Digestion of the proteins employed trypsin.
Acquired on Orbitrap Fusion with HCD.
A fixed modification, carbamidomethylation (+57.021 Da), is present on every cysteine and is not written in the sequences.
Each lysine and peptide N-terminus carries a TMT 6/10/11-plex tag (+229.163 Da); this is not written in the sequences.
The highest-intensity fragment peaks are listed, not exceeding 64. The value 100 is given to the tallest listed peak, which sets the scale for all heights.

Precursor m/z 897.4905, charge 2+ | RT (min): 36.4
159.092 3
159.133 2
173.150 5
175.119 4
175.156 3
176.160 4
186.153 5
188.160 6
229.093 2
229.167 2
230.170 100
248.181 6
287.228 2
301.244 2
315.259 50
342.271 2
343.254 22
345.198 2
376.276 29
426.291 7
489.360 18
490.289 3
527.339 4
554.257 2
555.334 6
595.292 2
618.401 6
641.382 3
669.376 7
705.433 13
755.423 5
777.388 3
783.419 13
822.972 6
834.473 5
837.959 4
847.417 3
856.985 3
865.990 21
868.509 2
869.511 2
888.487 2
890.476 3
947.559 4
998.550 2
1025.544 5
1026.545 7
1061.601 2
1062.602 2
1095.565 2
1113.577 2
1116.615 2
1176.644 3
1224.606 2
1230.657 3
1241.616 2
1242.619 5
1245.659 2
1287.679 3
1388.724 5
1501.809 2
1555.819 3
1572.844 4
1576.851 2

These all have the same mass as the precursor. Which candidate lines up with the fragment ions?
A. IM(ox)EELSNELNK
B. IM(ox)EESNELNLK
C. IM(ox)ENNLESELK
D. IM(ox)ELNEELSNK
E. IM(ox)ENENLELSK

Answer: C

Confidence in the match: 99%
Peak labels:
ion	m/z
cleaved tag	230.17
a1	315.26
b1	343.25
y1	376.28
b2-CH4SO	426.29
y2	489.36
b2	490.29
b3-CH4SO	555.33
y3	618.40
b4-CH4SO	669.38
y4	705.43
b5-CH4SO	783.42
y5	834.47
b5	847.42
precursor-H2O++	888.49
y6	947.56
b7-CH4SO	1025.54
y7	1061.60
y7 iso1	1062.60
b9-CH4SO	1241.62